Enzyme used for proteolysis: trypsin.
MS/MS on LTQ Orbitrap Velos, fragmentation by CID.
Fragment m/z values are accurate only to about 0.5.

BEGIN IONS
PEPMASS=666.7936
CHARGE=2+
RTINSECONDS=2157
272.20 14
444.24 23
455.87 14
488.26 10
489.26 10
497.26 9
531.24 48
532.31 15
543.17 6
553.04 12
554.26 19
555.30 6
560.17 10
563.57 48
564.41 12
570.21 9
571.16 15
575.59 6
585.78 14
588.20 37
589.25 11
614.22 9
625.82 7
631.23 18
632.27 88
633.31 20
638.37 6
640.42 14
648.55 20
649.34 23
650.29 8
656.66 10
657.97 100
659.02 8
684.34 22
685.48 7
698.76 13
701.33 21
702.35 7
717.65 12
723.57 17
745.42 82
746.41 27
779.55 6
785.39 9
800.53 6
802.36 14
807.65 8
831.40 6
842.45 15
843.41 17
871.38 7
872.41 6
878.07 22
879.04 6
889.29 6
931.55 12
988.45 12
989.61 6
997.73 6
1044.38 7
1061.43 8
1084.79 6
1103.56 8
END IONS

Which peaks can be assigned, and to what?
y(2) (272.20); y(3) (444.24); y(4) (531.24); y(4) isotope (532.31); b(5)-H2O (570.21); b(5)-NH3 (571.16); b(5) (588.20); b(5) isotope (589.25); y(5) (632.27); y(5) isotope (633.31); precursor-H2O++ (657.97); b(6)-NH3 (684.34); b(6)-NH3 isotope (685.48); b(6) (701.33); b(6) isotope (702.35); y(6) (745.42); y(6) isotope (746.41); b(7)-NH3 (785.39); b(7) (802.36); b(8)-H2O (871.38); b(8) (889.29); y(7) (931.55); y(8) (988.45); y(8) isotope (989.61); b(9)-NH3 (1044.38); b(9) (1061.43); y(9) (1103.56)

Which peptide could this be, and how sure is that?
DNDGWLTSD[Carbamidomethyl]PR
Confidence: highly likely